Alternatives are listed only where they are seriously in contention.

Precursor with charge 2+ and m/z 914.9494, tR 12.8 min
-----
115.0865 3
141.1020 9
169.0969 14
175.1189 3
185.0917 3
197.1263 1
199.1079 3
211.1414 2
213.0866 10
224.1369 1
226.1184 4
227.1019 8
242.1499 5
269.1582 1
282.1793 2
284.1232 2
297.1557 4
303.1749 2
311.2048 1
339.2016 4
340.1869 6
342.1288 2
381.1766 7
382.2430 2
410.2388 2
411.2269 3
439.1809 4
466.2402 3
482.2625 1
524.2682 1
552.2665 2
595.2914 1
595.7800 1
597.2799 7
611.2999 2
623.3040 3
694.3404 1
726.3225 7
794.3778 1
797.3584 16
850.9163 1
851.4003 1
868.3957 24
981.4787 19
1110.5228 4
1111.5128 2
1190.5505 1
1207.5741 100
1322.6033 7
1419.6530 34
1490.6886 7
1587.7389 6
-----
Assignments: 175.12 [y1 +R], 303.17 [y2 +Q], 466.24 [y3 +Y], 597.28 [y4 +M], 726.32 [y5 +E], 797.36 [y6 +A], 868.40 [y7 +A], 981.48 [y8 +L], 1110.52 [y9 +E], 1207.57 [y10 +P], 1322.60 [y11 +D], 1419.65 [y12 +P], 1490.69 [y13 +A], 1587.74 [y14 +P], 794.38 [y14^2+], 850.92 [y15^2+ +L], 242.15 [b3 +GAL], 339.20 [b4 +P], 410.24 [b5 +A], 1190.55 [y10-NH3], 595.29 [y10-H2O^2+], 595.78 [y10-NH3^2+], 224.14 [b3-H2O], 311.20 [a4], 382.24 [a5], 141.10 [int PA-CO], 169.10 [int PA], 185.09 [int PD-CO], 199.11 [int PE-CO], 211.14 [int LP], 213.09 [int PD], 227.10 [int PE], 282.18 [int ALP], 284.12 [int APD], 340.19 [int PEL], 342.13 [int DPE], 381.18 [int PAPD], 439.18 [int PDPE], 482.26 [int PELAA], 552.27 [int PDPEL], 611.30 [int PELAAE], 623.30 [int PDPELA]
Putative peptide: GALPAPDPELAAEMYQR (high)
Formula: C80H125N21O26S
Calculated monoisotopic mass: 1827.8825 Da
Precursor error: +0.9 ppm
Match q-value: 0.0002
Neutral mass: 1827.884 Da
Residues the ladder does not order: G1-A2

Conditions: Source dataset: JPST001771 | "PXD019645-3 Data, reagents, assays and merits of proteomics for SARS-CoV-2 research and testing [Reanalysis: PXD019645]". Enzymatic digestion was performed using trypsin. These spectra were measured on Orbitrap Fusion Lumos.